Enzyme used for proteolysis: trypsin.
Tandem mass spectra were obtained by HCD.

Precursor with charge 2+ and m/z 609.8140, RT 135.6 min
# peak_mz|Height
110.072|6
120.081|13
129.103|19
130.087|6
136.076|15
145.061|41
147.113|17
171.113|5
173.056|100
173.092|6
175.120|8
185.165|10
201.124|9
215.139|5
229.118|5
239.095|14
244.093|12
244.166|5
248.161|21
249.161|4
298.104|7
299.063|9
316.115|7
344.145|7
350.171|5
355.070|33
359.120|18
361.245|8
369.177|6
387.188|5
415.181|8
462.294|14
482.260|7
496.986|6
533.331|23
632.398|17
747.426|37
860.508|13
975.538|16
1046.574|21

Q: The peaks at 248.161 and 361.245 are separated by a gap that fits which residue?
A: The residue matching the gap of 113.084 is leucine or isoleucine (L/I), residue mass 113.084.

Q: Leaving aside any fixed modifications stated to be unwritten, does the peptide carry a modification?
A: The answer is yes: carbamylation on the N-terminus.

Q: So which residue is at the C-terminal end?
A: K, that is, lysine.

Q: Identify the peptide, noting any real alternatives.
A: [Carbamyl]-EADLDVATITK
Est. probability: 0.99

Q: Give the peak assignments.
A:
129.103  y1-H2O
130.087  y1-NH3
145.061  a1
147.113  y1
171.113  int. VA
173.056  b1
173.092  int. AT
201.124  int. DL-CO
215.139  int. TI
229.118  int. DL
244.093  b2
248.161  y2
344.145  int. DLD
359.120  b3
361.245  y3
387.188  int. DVAT
415.181  int. ADLD
462.294  y4
533.331  y5
632.398  y6
747.426  y7
860.508  y8
975.538  y9
1046.574  y10

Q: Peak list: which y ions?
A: y1, y2, y3, y4, y5, y6, y7, y8, y9 and y10.

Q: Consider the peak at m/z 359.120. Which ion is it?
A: m/z 359.120 is identified as b3, representing the first 3 residues (EAD), charge 1+.

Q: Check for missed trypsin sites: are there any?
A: Zero missed sites.

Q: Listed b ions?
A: b1, b2 and b3.